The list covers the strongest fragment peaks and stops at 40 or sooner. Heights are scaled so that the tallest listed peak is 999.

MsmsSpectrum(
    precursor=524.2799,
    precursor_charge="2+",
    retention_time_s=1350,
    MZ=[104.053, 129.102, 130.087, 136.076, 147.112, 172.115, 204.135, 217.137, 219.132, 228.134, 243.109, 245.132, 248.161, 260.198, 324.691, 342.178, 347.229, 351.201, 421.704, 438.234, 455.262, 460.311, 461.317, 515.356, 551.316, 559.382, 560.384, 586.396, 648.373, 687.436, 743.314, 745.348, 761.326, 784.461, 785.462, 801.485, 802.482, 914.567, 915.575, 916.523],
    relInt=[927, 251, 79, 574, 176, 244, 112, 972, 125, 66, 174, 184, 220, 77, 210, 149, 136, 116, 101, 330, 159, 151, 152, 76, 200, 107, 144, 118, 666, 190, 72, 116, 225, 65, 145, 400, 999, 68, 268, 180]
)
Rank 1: MNDTAAAILK, near certain, 99%
Mods: none | Calculated monoisotopic mass: 1046.5430 Da | Share of listed intensity explained: 32% | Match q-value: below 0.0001 | Measured neutral mass: 1046.545 Da
Ions assigned: 104.053 is Imm-M, 129.102 is y1-H2O, 130.087 is y1-NH3, 147.112 is y1, 260.198 is y2, 515.356 is y5, 586.396 is y6, 687.436 is y7, 784.461 is y8-H2O, 802.482 is y8, 916.523 is y9
Probably co-isolated: MLNQVLVTK (2+), giving 245.132 is b2, 248.161 is y2, 347.229 is y3, 559.382 is y5, 801.485 is y7, 914.567 is y8

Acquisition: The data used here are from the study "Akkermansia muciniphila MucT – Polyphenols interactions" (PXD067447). The origin of the sample is Akkermansia muciniphila ATCC BAA-835. Experimental condition: strain: MucT (ATCC BAA-835); material: cells; medium: basal medium; treatment: vehicle control; time: 12 h. The proteins were cleaved with trypsin. Mass spectrometer Orbitrap Exploris 480, fragmentation HCD.